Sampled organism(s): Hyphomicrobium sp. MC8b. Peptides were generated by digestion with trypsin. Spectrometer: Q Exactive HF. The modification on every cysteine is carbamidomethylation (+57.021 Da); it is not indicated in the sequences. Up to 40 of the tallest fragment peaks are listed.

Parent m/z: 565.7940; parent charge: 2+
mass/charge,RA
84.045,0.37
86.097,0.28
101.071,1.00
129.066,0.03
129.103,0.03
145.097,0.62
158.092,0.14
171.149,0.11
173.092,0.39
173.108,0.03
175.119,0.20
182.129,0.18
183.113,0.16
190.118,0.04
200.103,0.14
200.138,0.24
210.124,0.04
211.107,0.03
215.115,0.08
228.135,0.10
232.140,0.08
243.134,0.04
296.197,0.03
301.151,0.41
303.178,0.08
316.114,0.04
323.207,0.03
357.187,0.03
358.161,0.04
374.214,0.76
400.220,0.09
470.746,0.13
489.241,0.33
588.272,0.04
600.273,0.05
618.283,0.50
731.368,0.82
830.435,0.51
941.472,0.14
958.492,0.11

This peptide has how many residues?
Residue count: 11.

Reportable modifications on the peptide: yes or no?
No, there is none to report.

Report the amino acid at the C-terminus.
The residue is arginine (R).

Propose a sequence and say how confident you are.
1. TAQVIEDAAGR: 0.99

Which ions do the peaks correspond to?
- immonium E-H2O, 84.045
- immonium L/I, 86.097
- immonium Q, 101.071
- int AG, 129.066
- a2, 145.097
- y1-NH3, 158.092
- b2, 173.092
- y1, 175.119
- int AQ, 200.103
- int QV-CO, 200.138
- y2-NH3, 215.115
- int QV, 228.135
- y2, 232.140
- int IE, 243.134
- b3, 301.151
- y3, 303.178
- int EDA, 316.114
- y4-NH3, 357.187
- int IED, 358.161
- y4, 374.214
- b4, 400.220
- y9-H2O++, 470.746
- y5, 489.241
- y6-H2O, 600.273
- y6, 618.283
- y7, 731.368
- y8, 830.435
- y9-NH3, 941.472
- y9, 958.492

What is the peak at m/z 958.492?
Peak at m/z 958.492, assigned y9: the last 9 residues (QVIEDAAGR), charge 1+.

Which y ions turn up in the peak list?
y1, y2, y3, y4, y5, y6, y7, y8 and y9.

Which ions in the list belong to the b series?
b2, b3 and b4.

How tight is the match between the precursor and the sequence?
By calculation the m/z is 565.7937, which means an error of +0.6 ppm.